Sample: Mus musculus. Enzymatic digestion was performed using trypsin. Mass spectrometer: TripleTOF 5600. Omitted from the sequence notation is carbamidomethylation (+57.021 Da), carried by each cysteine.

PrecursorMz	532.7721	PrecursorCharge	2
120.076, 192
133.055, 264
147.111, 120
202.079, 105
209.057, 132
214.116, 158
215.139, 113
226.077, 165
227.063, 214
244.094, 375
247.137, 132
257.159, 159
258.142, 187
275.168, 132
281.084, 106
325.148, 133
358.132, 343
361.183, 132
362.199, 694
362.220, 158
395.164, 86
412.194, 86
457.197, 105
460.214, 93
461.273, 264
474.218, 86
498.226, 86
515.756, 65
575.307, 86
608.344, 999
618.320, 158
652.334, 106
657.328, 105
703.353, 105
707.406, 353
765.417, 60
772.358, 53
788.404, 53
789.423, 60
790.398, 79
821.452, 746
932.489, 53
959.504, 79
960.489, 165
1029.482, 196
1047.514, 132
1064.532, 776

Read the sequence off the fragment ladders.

A neutral mass of 1063.530 Da follows from the precursor at m/z 532.7721 with charge 2+.

The y series goes from the C-terminus, and its starting value is water plus a proton (19.018):
y1 147.111: +128.093 = K
y2 275.168: +128.057 = Q
y3 362.199: +87.031 = S
y4 461.273: +99.074 = V
y5 608.344: +147.071 = F
y6 707.406: +99.062 = V
y7 821.452: +114.046 = N
Whole peptide (MH+) minus the last y ion: 243.08 = a gap consistent with D + Q, or E + N, or G + W

Take a proton (1.007) as the start and read the b series from the N-terminus:
b2 244.094: +243.087 = a gap consistent with D + Q, or E + N, or G + W
b3 358.132: +114.038 = N
b4 457.197: +99.065 = V
b6 703.353: +246.156 = a gap consistent with F + V
(MH+ - H2O) less the final b ion: 343.17 = an unresolved gap

Together the steps give {243.087}NVFVSQK, with each open stretch written as its mass.

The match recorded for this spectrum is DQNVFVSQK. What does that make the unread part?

The gap of 243.087 is DQ, calculated 243.086.
Whole peptide: calculated 1063.530 Da, measured 1063.530.

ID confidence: almost certain
Matched peaks:
y1 147.111
y2 275.168
y3 362.199
y4 461.273
y5 608.344
y6 707.406
y7 821.452
b2 244.094
b3 358.132
b4 457.197
b6 703.353
y2-H2O 257.159
y2-NH3 258.142
y8-NH3 932.489
b2-NH3 227.063
b7-H2O 772.358
p 1064.532
int. NV 214.116
int. NVF 361.183